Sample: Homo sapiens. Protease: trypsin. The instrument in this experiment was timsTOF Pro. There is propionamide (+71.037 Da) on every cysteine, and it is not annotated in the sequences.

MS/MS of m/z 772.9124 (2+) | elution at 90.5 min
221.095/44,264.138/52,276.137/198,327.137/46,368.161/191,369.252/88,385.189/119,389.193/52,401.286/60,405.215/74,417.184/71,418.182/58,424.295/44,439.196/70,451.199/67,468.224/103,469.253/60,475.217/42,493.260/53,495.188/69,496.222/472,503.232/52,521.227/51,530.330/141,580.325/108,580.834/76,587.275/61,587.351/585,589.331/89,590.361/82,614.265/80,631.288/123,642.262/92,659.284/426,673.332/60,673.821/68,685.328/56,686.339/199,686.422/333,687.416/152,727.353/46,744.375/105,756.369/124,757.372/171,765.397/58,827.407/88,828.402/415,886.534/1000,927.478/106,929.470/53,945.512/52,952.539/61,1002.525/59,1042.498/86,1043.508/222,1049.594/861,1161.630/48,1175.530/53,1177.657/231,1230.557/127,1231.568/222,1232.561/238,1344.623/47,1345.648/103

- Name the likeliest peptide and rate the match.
  YGFQYISVGELLR (high)

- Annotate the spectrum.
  {"221.095": "b2", "368.161": "b3", "401.286": "y3", "405.215": "internal-QYI", "439.196": "internal-FQY", "468.224": "a4", "496.222": "b4", "530.330": "y4", "580.325": "y10-H2O++", "587.351": "y5", "589.331": "y10++", "631.288": "a5", "642.262": "b5-NH3", "659.284": "b5", "686.422": "y6", "886.534": "y8", "1049.594": "y9", "1177.657": "y10"}

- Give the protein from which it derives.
  Adenylate kinase isoenzyme 5 (AK5, Q9Y6K8), residues 156 to 168.